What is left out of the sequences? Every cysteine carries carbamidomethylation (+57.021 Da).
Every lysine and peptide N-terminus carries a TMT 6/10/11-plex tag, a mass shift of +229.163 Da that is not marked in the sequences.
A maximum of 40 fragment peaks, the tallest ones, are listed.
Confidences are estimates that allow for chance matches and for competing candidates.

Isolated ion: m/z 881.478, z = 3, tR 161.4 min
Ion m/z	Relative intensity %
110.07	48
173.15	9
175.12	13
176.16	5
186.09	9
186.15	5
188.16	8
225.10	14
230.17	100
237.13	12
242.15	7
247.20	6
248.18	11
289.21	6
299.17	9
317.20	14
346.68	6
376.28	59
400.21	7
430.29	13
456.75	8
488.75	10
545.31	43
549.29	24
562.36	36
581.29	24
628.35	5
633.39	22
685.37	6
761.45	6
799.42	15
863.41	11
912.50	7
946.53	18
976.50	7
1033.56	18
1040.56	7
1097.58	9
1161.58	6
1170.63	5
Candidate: SLDM[Oxidation]GNLQGIVVHSGQQAWK (near certain, 99%)
Molecular formula: C110[13C]8H190N30[15N]2O34S; Theoretical neutral mass: 2641.4052 Da; Explained intensity: 79%; Bond coverage: 13 of 19; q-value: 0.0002; Observed mass: 2641.412 Da; Residues whose order the peaks leave open: M4-N6, Q8-G9, I10-V12, G15-Q16
Interpreted peaks: 110.07 is Imm-H, 186.09 is int(QG), 225.10 is int(HS), 230.17 is intact tag, 237.13 is int(VH), 242.15 is int(LQ), 289.21 is a1, 299.17 is int(LQG), 317.20 is b1, 376.28 is y1, 430.29 is b2, 545.31 is b3, 562.36 is y2, 628.35 is b4-CH4SO, 633.39 is y3, 685.37 is b5-CH4SO, 761.45 is y4, 799.42 is b6-CH4SO, 863.41 is b6, 912.50 is b7-CH4SO, 946.53 is y6, 976.50 is b7, 1033.56 is y7, 1040.56 is y17-H2O²⁺, 1097.58 is b9-CH4SO, 1161.58 is b9, 1170.63 is y8

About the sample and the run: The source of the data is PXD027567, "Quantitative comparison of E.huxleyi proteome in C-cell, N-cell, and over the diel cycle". The analysed material came from Emiliania huxleyi. Proteins were subjected to digestion with trypsin. Precursors were fragmented using HCD; instrument: Q Exactive HF.